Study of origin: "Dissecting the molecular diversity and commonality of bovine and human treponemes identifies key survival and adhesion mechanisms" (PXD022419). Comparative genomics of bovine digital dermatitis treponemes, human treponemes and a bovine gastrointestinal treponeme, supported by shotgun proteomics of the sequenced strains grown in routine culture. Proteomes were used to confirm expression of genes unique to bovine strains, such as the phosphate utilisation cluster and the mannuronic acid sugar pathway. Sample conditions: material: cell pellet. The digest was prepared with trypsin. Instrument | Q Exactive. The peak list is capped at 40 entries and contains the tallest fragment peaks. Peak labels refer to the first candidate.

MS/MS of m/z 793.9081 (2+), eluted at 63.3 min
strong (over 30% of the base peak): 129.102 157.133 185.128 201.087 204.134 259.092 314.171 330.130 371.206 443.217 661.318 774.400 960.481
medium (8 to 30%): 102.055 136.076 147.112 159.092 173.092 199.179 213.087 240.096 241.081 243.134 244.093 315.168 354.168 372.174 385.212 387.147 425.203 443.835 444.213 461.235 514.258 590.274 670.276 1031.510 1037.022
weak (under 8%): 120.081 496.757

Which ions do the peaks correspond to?
147.11: y1, 204.13: y2, 461.24: y4, 590.27: y5, 661.32: y6, 774.40: y7, 960.48: y8, 1031.51: y9, 185.13: b2, 314.17: b3, 443.22: b4, 129.10: y1-H2O, 315.17: y3-H2O, 444.21: y4-NH3, 425.20: b4-H2O, 157.13: a2, 173.09: internal-AE-CO, 201.09: internal-AE, 241.08: internal-EE-H2O, 243.13: internal-EL, 259.09: internal-EE, 330.13: internal-AEE, 354.17: internal-EEL-H2O, 371.21: internal-LAW, 372.17: internal-EEL, 102.06: immonium E, 159.09: immonium W

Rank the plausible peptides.
IAEELAWLAEQEGK [near certain, 99%]

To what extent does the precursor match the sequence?
The error is +1.8 ppm, given a calculated m/z of 793.9067.

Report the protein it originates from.
Tetratricopeptide repeat protein (Modular protein) (TPHV1_40136, A0A0B7GVW0, Treponema phagedenis), residues 56 to 69 (not unique: other genes encoding it, 1).

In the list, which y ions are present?
y1, y2, y4, y5, y6, y7, y8 and y9.